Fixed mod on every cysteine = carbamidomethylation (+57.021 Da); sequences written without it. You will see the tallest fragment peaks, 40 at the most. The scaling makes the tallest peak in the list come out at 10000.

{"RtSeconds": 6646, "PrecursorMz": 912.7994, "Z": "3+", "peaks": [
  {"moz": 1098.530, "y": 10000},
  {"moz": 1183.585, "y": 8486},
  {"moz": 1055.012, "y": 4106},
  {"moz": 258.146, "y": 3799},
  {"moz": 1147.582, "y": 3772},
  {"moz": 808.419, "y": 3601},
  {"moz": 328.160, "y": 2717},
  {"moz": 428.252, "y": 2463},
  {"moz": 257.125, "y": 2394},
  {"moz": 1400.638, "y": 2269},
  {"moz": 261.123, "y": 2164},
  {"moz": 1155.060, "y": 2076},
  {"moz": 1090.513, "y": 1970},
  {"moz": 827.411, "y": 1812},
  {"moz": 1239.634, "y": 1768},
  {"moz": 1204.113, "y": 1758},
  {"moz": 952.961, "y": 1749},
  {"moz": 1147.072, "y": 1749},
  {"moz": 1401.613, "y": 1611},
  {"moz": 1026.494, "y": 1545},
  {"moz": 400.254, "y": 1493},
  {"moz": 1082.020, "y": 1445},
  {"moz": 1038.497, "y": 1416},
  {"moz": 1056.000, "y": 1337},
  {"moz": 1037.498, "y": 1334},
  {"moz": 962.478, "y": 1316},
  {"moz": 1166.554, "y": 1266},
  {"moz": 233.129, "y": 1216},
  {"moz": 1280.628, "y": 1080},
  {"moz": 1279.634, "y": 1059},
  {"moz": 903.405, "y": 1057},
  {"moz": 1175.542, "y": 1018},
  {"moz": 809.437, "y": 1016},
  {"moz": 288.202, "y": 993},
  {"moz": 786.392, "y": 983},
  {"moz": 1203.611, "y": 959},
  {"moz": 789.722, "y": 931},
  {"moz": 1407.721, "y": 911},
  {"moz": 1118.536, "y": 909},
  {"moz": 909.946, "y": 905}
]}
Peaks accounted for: y10 at 1118.54 | y14++ at 808.42 | y17++ at 952.96 | y18++ at 1026.49 | y19++ at 1055.01 | y20++ at 1098.53 | y21++ at 1155.06 | y22++ at 1183.59 | b3 at 258.15 | b5 at 428.25 | a5 at 400.25
Possible identities:
- SGLLGISGFSSDLRDIVEASKEGNER (90%)
Formula: C115H190N34O43 | Backbone bonds with an ion: 9 of 25 | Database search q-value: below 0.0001 | Source protein: Acetate kinase (ackA, A0ABN3ZCA5) | Position in protein: 270-295 | Order not fixed by the main ion series: S1-L3, S10-D12, L13-I16, V17-R26

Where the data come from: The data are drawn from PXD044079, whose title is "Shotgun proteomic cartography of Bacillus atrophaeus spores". Sample organism: Bacillus atrophaeus ATCC 9372. Experimental condition: strain: ATCC 9372; material: spores; extract: SDS-PAGE single band, trypsin digest. Enzyme used for proteolysis: trypsin. Tandem mass spectra were obtained on Q Exactive HF.